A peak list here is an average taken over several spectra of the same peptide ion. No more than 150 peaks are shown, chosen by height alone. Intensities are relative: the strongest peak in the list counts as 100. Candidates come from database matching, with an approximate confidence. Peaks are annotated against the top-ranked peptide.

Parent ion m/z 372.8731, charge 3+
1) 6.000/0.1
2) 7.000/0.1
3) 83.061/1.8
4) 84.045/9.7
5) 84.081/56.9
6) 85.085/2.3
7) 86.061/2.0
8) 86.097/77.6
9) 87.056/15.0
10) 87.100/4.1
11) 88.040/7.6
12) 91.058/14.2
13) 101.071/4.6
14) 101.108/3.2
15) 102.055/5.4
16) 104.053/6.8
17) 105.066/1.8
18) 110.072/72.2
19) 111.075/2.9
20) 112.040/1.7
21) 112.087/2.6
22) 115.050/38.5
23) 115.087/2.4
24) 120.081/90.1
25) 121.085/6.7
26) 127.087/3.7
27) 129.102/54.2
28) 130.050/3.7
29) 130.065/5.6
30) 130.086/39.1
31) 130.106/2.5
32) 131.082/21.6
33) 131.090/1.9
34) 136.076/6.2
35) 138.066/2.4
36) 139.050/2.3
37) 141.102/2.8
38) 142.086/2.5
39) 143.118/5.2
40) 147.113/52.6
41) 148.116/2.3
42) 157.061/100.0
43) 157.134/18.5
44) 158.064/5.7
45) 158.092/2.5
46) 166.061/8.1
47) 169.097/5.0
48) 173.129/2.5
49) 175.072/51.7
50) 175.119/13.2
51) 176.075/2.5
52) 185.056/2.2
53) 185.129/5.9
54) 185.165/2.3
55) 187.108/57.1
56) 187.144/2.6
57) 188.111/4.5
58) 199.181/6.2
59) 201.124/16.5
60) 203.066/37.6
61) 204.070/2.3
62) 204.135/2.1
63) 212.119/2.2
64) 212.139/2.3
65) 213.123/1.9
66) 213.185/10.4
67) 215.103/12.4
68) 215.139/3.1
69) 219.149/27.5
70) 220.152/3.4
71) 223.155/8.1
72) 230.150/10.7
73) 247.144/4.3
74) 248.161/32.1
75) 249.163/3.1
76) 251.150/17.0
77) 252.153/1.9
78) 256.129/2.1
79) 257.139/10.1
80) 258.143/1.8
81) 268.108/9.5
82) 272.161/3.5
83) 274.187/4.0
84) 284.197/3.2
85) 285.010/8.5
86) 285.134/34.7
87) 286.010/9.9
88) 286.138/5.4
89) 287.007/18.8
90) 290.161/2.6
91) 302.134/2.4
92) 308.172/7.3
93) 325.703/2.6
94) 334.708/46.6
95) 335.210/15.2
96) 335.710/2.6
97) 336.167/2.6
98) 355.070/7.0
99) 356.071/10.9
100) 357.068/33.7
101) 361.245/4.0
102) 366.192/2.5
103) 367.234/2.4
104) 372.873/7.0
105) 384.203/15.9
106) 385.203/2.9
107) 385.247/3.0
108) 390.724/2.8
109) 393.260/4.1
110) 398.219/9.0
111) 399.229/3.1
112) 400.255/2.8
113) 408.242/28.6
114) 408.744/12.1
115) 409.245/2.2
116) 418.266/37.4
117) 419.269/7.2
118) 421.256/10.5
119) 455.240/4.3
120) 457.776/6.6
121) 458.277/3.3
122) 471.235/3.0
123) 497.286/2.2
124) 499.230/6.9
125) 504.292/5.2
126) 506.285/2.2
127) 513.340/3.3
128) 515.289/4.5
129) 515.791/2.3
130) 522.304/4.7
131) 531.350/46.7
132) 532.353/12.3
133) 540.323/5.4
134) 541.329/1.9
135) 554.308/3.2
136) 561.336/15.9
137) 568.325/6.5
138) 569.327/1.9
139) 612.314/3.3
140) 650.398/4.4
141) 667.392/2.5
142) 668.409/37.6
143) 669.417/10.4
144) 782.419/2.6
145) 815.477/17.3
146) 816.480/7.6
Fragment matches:
m/z 147.113: y1
m/z 248.161: y2
m/z 361.245: y3
m/z 418.266: y4
m/z 531.350: y5
m/z 668.409: y6
m/z 334.708: y6 2+
m/z 815.477: y7
m/z 408.242: y7 2+
m/z 457.776: y8 2+
m/z 515.289: y9 2+
m/z 203.066: b2
m/z 302.134: b3
m/z 129.102: y1-H2O
m/z 130.086: y1-NH3
m/z 230.150: y2-H2O
m/z 400.255: y4-H2O
m/z 201.124: y4-NH3 2+
m/z 513.340: y5-H2O
m/z 650.398: y6-H2O
m/z 325.703: y6-H2O 2+
m/z 506.285: y9-H2O 2+
m/z 185.056: b2-H2O
m/z 175.072: a2
m/z 372.873: p 3+
m/z 187.108: internal-DV-CO
m/z 187.144: internal-LT-CO
m/z 215.103: internal-DV
m/z 215.139: internal-LT
m/z 219.149: internal-VF-CO
m/z 223.155: internal-HL-CO
m/z 247.144: internal-VF
m/z 251.150: internal-HL
m/z 257.139: internal-FH-CO
m/z 272.161: internal-GLT
m/z 284.197: internal-LGL
m/z 285.134: internal-FH
m/z 308.172: internal-HLG
m/z 384.203: internal-VFH
m/z 385.247: internal-LGLT
m/z 398.219: internal-FHL
m/z 421.256: internal-HLGL
m/z 455.240: internal-FHLG
m/z 497.286: internal-VFHL
m/z 499.230: internal-DVFH
m/z 84.081: imm(K-NH3)
m/z 86.097: imm(L/I)
m/z 88.040: imm(D)
m/z 101.108: imm(K)
m/z 110.072: imm(H)
m/z 120.081: imm(F)
m/z 85.085: imm(K-NH3) isotope
m/z 87.100: imm(L/I) isotope
m/z 111.075: imm(H) isotope
m/z 121.085: imm(F) isotope
m/z 131.090: y1-NH3 isotope
m/z 148.116: y1 isotope
m/z 176.075: a2 isotope
m/z 188.111: internal-DV-CO isotope
m/z 204.070: b2 isotope
m/z 220.152: internal-VF-CO isotope
m/z 249.163: y2 isotope
m/z 252.153: internal-HL isotope
m/z 258.143: internal-FH-CO isotope
m/z 286.138: internal-FH isotope
m/z 335.210: y6 2+ isotope
m/z 335.710: y6 2+ 2nd isotope
m/z 385.203: internal-VFH isotope
m/z 408.744: y7 2+ isotope
m/z 409.245: y7 2+ 2nd isotope
m/z 419.269: y4 isotope
m/z 458.277: y8 2+ isotope
m/z 515.791: y9 2+ isotope
m/z 532.353: y5 isotope
m/z 669.417: y6 isotope
m/z 816.480: y7 isotope
Putative peptide: SDVFHLGLTK [99%]
PTMs: none | Molecular formula: C51H81N13O15 | Bonds covered: 9 of 9 | Protein's organism: Escherichia coli

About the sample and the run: The sample was prepared from Escherichia coli. The data were collected using HCD fragmentation.